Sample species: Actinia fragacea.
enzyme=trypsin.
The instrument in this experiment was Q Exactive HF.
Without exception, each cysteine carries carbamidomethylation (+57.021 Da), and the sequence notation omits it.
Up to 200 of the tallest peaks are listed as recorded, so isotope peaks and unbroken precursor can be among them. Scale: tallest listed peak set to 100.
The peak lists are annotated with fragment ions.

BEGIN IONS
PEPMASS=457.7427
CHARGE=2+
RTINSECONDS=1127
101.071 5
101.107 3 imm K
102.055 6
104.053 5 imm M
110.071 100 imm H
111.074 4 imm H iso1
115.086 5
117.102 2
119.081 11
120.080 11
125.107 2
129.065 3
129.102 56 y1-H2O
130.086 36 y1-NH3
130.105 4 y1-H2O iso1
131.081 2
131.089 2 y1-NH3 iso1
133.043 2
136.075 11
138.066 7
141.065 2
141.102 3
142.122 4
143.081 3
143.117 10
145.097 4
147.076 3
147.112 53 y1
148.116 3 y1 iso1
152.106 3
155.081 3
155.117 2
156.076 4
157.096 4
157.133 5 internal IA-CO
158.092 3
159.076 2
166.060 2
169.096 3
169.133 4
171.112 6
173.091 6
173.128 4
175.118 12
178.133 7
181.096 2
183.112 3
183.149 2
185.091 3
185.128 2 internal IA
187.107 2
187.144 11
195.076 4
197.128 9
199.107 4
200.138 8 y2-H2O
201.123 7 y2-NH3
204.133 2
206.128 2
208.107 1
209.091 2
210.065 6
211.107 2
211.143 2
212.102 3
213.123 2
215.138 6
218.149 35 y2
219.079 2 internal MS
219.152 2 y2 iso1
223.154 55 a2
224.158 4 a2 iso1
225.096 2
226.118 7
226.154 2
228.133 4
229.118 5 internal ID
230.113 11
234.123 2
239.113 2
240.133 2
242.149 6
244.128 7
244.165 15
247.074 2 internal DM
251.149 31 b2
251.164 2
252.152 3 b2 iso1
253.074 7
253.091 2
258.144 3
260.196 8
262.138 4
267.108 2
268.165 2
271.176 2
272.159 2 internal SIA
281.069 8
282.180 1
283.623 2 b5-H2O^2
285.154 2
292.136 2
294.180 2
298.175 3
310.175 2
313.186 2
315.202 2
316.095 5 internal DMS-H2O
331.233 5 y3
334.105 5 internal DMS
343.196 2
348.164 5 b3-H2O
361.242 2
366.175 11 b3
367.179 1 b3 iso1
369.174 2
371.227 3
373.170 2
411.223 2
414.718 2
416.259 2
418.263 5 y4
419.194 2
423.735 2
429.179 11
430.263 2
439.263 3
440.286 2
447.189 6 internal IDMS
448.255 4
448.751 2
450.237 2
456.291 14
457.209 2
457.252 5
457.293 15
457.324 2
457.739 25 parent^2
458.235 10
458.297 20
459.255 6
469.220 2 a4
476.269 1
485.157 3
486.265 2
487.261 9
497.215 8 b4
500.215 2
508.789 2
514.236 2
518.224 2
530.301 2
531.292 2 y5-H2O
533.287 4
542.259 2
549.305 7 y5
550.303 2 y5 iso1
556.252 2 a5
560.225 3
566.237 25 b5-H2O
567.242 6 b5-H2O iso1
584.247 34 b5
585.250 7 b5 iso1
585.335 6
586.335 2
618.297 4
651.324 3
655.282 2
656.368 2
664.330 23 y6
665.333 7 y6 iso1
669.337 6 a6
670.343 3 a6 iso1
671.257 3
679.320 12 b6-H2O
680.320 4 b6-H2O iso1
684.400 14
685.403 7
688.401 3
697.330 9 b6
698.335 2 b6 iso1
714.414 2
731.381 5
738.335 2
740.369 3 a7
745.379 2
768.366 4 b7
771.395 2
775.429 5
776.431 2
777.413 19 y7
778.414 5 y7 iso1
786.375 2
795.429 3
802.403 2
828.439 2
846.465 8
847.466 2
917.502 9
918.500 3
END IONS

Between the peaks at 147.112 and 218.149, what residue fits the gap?
gap=71.037; residue=alanine (A); residue mass=71.037

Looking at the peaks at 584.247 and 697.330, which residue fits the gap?
Observed difference: 113.083. Matching residue: leucine or isoleucine (L/I). Residue mass: 113.084.

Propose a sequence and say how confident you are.
HIDMSIAK
Est. probability: 0.99
Not ruled out: none found